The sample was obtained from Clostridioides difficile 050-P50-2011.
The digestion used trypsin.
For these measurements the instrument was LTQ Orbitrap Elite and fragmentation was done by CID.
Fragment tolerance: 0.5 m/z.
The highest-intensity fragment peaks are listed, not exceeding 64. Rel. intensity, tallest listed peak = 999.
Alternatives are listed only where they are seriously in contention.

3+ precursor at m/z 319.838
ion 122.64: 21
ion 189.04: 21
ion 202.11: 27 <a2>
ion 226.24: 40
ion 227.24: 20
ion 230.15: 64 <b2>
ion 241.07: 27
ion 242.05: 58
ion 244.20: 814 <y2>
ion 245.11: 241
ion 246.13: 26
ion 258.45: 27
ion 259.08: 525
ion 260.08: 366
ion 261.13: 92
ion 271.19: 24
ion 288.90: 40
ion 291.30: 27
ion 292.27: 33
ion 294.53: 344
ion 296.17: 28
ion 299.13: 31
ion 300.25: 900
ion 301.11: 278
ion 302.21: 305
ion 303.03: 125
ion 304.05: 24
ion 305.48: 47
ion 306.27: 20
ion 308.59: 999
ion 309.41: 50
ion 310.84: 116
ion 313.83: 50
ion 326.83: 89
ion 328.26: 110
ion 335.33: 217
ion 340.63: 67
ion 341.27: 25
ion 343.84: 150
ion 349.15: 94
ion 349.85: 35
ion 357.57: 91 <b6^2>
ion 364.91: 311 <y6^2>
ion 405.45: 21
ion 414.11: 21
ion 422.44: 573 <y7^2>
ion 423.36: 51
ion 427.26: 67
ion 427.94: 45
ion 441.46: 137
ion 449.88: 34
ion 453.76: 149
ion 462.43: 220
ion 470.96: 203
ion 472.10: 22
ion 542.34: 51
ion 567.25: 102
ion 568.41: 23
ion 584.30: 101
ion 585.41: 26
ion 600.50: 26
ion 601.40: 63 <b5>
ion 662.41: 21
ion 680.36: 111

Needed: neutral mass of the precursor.
956.492 Da, the result of (m/z minus 1.00728) times 3.

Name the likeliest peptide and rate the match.
1. NDKENIPK: 99%